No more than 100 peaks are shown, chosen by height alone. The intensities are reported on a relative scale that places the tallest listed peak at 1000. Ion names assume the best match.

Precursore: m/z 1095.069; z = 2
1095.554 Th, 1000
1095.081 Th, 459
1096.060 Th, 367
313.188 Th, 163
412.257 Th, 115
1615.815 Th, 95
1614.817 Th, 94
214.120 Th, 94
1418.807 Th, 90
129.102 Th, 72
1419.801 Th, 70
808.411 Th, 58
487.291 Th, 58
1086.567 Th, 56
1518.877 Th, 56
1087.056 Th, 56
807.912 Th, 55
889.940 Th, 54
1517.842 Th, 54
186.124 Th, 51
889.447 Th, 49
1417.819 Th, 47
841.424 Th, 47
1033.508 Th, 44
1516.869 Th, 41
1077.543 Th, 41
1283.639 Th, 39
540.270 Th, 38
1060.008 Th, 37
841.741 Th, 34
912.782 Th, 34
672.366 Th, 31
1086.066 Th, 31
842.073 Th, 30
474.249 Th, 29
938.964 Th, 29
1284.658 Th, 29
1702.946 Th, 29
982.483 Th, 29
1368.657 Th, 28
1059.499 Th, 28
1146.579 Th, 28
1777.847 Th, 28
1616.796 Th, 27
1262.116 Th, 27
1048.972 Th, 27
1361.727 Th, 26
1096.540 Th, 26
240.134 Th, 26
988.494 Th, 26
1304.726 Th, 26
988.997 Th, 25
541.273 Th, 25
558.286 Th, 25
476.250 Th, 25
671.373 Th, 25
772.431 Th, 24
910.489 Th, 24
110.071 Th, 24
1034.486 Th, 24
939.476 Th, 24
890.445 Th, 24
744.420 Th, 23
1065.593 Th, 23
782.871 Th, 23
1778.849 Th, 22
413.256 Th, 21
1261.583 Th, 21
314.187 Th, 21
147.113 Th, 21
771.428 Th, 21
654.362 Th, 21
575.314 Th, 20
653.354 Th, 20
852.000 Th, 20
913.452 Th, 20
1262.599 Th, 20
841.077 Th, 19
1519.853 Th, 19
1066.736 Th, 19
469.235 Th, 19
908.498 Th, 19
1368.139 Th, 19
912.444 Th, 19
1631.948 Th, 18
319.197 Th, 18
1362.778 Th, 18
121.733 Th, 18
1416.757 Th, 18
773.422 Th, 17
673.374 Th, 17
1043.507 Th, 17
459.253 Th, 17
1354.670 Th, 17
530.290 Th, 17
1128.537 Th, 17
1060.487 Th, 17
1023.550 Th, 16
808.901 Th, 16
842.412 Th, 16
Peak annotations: b3 (313.19), b4 (412.26), y16 13C (1615.82), y16 (1614.82), b2 (214.12), y1-H2O (129.10), y16²⁺ 13C (808.41), y5 (487.29), parent-NH3²⁺ (1086.57), y16²⁺ (807.91), a2 (186.12), y17²⁺ (889.45), y9-H2O (841.42), y11 (1033.51), y13 (1283.64), b6 (672.37), parent-H2O²⁺ (1086.07), y18²⁺ (938.96), y12 (1146.58), y17 (1777.85), y19²⁺ (988.49), y19²⁺ 13C (989.00), b5-NH3 (558.29), Imm-H (110.07), y8 (744.42), y17 13C (1778.85), b4 13C (413.26), y1 (147.11), b6-H2O (654.36), b5 (575.31), y3 (319.20), b6 13C (673.37), b9 (1043.51), int. VVYP (459.25), y14 (1354.67), y9-NH3 (842.41)
Putative peptide: NVVVYPYAHLSSDLGSPATAK - confident
Formula: C99H153N25O31
Share of listed intensity explained: 31%
Bonds covered: 13 of 20
Protein: Threonine--tRNA ligase (thrS, Q6M057)
Residues: 72-92
Protein's organism: Methanococcus maripaludis
Order taken from the database: N1-V2, S11-D13, L14-S16, P17-A18, T19-A20

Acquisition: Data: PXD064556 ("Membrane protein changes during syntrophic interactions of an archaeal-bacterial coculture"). Organisms in this study: Nitratidesulfovibrio vulgaris str. Hildenborough and Methanococcus maripaludis S2. The sample: treatment: monoculture; material: whole cells; medium: CCMA medium, anaerobic, 37 °C; time: stationary phase. The digestion used trypsin. Instrument: Orbitrap Exploris 480 (fragmentation by HCD).